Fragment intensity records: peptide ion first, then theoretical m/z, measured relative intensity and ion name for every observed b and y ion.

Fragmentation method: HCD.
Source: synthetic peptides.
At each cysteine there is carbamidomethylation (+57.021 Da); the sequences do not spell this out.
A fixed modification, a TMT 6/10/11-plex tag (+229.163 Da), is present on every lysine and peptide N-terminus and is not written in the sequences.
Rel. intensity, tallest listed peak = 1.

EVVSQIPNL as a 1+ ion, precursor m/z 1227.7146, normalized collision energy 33
772.440;1.00 "b5"
885.524;0.59 "b6"
557.350;0.30 "b3"
458.281;0.25 "b2"
644.382;0.23 "b4"
359.213;0.14 "b1"
343.198;0.10 "y3"
456.282;0.02 "y4"
246.145;0.01 "y2"
1096.620;0.01 "b8"

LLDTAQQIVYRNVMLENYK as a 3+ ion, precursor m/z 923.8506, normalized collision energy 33
571.365;1.00 "b3"
1100.093;0.73 "y16^2+"
343.254;0.67 "b1"
376.276;0.53 "y1"
1214.149;0.40 "y18^2+"
456.338;0.33 "b2"
653.382;0.33 "y3"
895.509;0.33 "y5"
539.339;0.27 "y2"
1059.085;0.27 "b16^2+"
1157.607;0.27 "y17^2+"
743.450;0.20 "b5"
765.946;0.20 "b11^2+"
782.425;0.20 "y4"
872.501;0.20 "b13^2+"
938.022;0.20 "b14^2+"
999.567;0.20 "b7"
1026.549;0.20 "y6"
672.413;0.13 "b4"
871.509;0.13 "b6"
994.564;0.13 "b15^2+"
1014.051;0.13 "y14^2+"
1049.569;0.13 "y15^2+"
1116.106;0.13 "b17^2+"
779.916;0.07 "y10^2+"
822.967;0.07 "b12^2+"
829.450;0.07 "y11^2+"
885.992;0.07 "y12^2+"
950.022;0.07 "y13^2+"
1112.651;0.07 "b8"
1125.618;0.07 "y7"
1197.638;0.07 "b18^2+"
1211.720;0.07 "b9"
1239.661;0.07 "y8"

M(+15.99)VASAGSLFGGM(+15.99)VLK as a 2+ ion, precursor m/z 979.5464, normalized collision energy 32
376.276;1.00 "y1"
377.206;0.30 "b1"
489.360;0.30 "y2"
547.311;0.22 "b3"
476.274;0.19 "b2"
849.507;0.17 "y6"
1253.713;0.16 "y10"
996.575;0.15 "y7"
588.428;0.14 "y3"
634.343;0.14 "b4"
705.380;0.14 "b5"
962.518;0.14 "b8"
1109.586;0.14 "b9"
1411.782;0.12 "y12"
1482.819;0.10 "y13"
1582.817;0.10 "b14"
1324.750;0.09 "y11"
762.402;0.07 "b6"
627.360;0.06 "y10^2+"
792.485;0.05 "y5"
1166.608;0.04 "b10"
1196.691;0.04 "y9"
1223.629;0.04 "b11"
706.394;0.02 "y12^2+"
1469.733;0.02 "b13"

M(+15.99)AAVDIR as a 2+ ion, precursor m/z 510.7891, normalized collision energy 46
288.203;1.00 "y2"
175.119;0.42 "y1"
644.373;0.07 "y6"
377.206;0.02 "b1"
448.243;0.02 "b2"
519.280;0.02 "b3"
573.336;0.02 "y5"
403.230;0.01 "y3"

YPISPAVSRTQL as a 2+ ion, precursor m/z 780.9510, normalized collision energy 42
393.234;1.00 "b1"
1168.668;0.64 "y11"
871.500;0.26 "y8"
690.402;0.25 "b4"
958.532;0.22 "y9"
603.370;0.16 "b3"
858.492;0.16 "b6"
490.286;0.13 "b2"
604.341;0.07 "y5"
1071.616;0.07 "y10"
774.447;0.05 "y7"
517.309;0.04 "y4"
703.410;0.04 "y6"
957.561;0.04 "b7"
260.160;0.03 "y2"
600.851;0.03 "b9^2+"
1044.593;0.03 "b8"
361.208;0.02 "y3"
715.404;0.02 "b11^2+"
132.102;0.01 "y1"
436.253;0.01 "y8^2+"
651.374;0.01 "b10^2+"

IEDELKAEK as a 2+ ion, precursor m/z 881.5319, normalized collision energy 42
587.324;1.00 "b3"
716.366;0.59 "b4"
343.254;0.35 "b1"
376.276;0.33 "y1"
472.297;0.27 "b2"
576.355;0.20 "y3"
829.450;0.16 "b5"
505.318;0.13 "y2"
1186.708;0.06 "b6"
933.613;0.03 "y4"
593.858;0.02 "b6^2+"
1175.740;0.02 "y6"
1257.745;0.02 "b7"
467.310;0.01 "y4^2+"
1046.697;0.01 "y5"